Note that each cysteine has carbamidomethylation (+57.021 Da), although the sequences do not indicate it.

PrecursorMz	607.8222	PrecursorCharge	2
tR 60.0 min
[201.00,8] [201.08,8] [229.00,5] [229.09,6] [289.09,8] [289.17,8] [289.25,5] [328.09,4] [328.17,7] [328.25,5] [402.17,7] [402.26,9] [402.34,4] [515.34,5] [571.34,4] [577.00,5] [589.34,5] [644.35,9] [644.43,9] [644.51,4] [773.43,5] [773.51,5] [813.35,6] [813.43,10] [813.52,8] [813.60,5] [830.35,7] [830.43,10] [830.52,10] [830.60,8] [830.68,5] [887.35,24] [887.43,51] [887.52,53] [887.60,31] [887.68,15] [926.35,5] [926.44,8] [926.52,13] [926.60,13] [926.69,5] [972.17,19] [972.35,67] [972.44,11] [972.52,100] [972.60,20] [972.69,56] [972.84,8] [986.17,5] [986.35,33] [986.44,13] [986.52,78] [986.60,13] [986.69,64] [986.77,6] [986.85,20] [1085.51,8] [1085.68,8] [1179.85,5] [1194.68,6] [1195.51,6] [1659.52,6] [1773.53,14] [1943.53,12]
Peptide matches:
1. DIVGGEELINR (very high, 99%)
Formula: C51H87N15O19 | Calculated monoisotopic mass: 1213.6303 Da | Precursor mass error: -0.3 ppm | Share of listed intensity explained: 23% | Cleavages seen: 8 of 10 | From protein: Large ribosomal subunit protein uL1 (rplA, Q6MRY7) | Stretches of unproven order: D1-I2, N10-R11
Peaks accounted for:
[201.00,8](?) [201.08,8](a2) [229.00,5](?) [229.09,6](b2) [289.09,8](?) [289.17,8](y2) [289.25,5](?) [328.09,4](?) [328.17,7](b3) [328.25,5](?) [402.17,7](?) [402.26,9](y3) [402.34,4](?) [515.34,5](y4) [571.34,4](b6) [577.00,5](?) [589.34,5](?) [644.35,9](?) [644.43,9](y5) [644.51,4](?) [773.43,5](y6) [773.51,5](?) [813.35,6](?) [813.43,10](b8) [813.52,8](?) [813.60,5](?) [830.35,7](?) [830.43,10](y7) [830.52,10](?) [830.60,8](?) [830.68,5](?) [887.35,24](?) [887.43,51](?) [887.52,53](y8) [887.60,31](?) [887.68,15](?) [926.35,5](?) [926.44,8](?) [926.52,13](?) [926.60,13](b9) [926.69,5](?) [972.17,19](?) [972.35,67](?) [972.44,11](?) [972.52,100](?) [972.60,20](?) [972.69,56](?) [972.84,8](?) [986.17,5](?) [986.35,33](?) [986.44,13](?) [986.52,78](y9) [986.60,13](?) [986.69,64](?) [986.77,6](?) [986.85,20](?) [1085.51,8](?) [1085.68,8](?) [1179.85,5](?) [1194.68,6](?) [1195.51,6](?) [1659.52,6](?) [1773.53,14](?) [1943.53,12](?)

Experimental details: Species listed for the study: Mycoplasmoides genitalium G37 and Mycoplasma mycoides subsp. capri str. GM12. Enzyme used for proteolysis: trypsin. Spectrometer: LTQ Orbitrap Velos Pro. Fragment masses are of low resolution, good to about 0.5 m/z.